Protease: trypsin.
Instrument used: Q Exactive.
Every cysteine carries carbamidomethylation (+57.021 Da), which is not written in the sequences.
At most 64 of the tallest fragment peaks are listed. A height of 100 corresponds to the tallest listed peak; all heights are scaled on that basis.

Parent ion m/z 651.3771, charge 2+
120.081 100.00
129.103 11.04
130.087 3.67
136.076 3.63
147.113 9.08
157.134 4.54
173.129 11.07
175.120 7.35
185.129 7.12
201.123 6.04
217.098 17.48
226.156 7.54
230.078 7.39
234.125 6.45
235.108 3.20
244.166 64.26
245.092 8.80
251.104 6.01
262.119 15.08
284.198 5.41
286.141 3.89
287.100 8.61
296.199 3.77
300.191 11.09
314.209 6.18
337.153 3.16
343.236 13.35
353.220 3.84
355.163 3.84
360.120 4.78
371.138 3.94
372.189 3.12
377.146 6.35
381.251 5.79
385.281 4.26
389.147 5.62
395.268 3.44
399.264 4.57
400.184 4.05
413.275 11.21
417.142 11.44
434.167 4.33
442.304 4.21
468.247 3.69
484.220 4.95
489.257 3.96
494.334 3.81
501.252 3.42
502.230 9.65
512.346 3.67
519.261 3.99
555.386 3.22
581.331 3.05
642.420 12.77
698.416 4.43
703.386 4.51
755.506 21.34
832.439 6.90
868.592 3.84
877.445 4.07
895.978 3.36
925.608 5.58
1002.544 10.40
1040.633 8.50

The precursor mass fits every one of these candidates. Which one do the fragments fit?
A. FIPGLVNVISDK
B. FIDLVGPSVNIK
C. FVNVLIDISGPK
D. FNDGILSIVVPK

D
Ion matches (b and y): 2 for A, 1 for B, 2 for C and 13 for D.

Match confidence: 0.99
Explained peaks:
mz,ion
147.113,y1
244.166,y2
343.236,y3
442.304,y4
555.386,y5
642.420,y6
755.506,y7
868.592,y8
925.608,y9
1040.633,y10
262.119,b2
377.146,b3
434.167,b4
129.103,y1-H2O
130.087,y1-NH3
226.156,y2-H2O
245.092,b2-NH3
360.120,b3-NH3
417.142,b4-NH3
234.125,a2
173.129,internal LS-CO
201.123,internal LS
230.078,internal ND
284.198,internal GIL
286.141,internal DGI
287.100,internal NDG
296.199,internal VVP
300.191,internal SIV
314.209,internal ILS
399.264,internal SIVV
400.184,internal NDGI
413.275,internal LSIV
120.081,immonium F